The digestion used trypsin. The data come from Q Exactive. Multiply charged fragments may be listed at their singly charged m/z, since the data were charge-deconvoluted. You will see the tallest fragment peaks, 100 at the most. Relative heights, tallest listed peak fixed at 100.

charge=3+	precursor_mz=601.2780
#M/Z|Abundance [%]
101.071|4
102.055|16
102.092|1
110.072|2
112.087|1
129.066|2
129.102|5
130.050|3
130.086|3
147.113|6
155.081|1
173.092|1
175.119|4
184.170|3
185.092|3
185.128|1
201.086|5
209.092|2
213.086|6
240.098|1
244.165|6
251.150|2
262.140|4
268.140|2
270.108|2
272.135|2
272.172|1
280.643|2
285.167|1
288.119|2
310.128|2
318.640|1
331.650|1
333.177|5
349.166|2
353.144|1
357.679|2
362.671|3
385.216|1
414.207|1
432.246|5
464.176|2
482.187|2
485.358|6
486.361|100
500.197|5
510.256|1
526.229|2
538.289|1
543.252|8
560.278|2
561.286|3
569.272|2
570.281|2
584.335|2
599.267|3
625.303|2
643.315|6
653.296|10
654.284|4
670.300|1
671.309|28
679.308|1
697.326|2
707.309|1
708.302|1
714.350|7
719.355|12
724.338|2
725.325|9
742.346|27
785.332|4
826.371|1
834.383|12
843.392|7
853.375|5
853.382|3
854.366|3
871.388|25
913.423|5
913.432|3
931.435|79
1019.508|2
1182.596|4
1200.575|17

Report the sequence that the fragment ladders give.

The precursor is at m/z 601.2780, its charge is 3+, and its neutral mass is 1800.812 Da.

y ladder, read from the C-terminal end, beginning with water plus a proton (19.018):
y1 147.113: +128.095 = K
y2 262.140: +115.027 = D
y3 333.177: +71.037 = A
y4 432.246: +99.069 = V
y5 561.286: +129.040 = E
y7 719.355: +158.069 = a gap that could be A + S, or G + T
y8 834.383: +115.028 = D
y9 931.435: +97.052 = P
MH+ exceeds the last y ion by 870.38, corresponding to a gap (residues unknown)

Here is the b series, read from the N-terminus and starting from a proton (1.007):
b2 285.167: +284.160 = a gap that could be Q + R
b3 414.207: +129.040 = E
b4 543.252: +129.045 = E
b5 671.309: +128.057 = Q
b6 742.346: +71.037 = A
b7 871.388: +129.042 = E

What the steps support is (284.160 Da)EEQAEPD(158.069 Da)EVADK; they leave the rest open.

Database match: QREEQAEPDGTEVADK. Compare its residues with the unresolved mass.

QR accounts for the 284.160 gap (calc. 284.160).
GT accounts for the 158.069 gap (calc. 158.069).
The peptide's calculated mass is 1800.813 Da.

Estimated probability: 99%
Peak annotations: 101.071 is a1 | 102.055 is imm(E) | 112.087 is imm(R-NH3) | 129.102 is y1-H2O | 130.086 is y1-NH3 | 147.113 is y1 | 173.092 is int. AE-CO | 185.092 is int. PD-CO | 201.086 is int. AE | 213.086 is int. PD | 262.140 is y2 | 268.140 is b2-NH3 | 270.108 is int. PDG | 285.167 is b2 | 288.119 is int. GTE | 333.177 is y3 | 362.671 is b6-H2O^2+ | 414.207 is b3 | 432.246 is y4 | 500.197 is int. PDGTE | 526.229 is b4-NH3 | 543.252 is b4 | 561.286 is y5 | 599.267 is int. PDGTEV | 643.315 is a5 | 653.296 is b5-H2O | 654.284 is b5-NH3 | 671.309 is b5 | 714.350 is a6 | 719.355 is y7 | 724.338 is b6-H2O | 725.325 is b6-NH3 | 742.346 is b6 | 834.383 is y8 | 843.392 is a7 | 853.382 is b7-H2O | 854.366 is b7-NH3 | 871.388 is b7 | 913.423 is y9-H2O | 931.435 is y9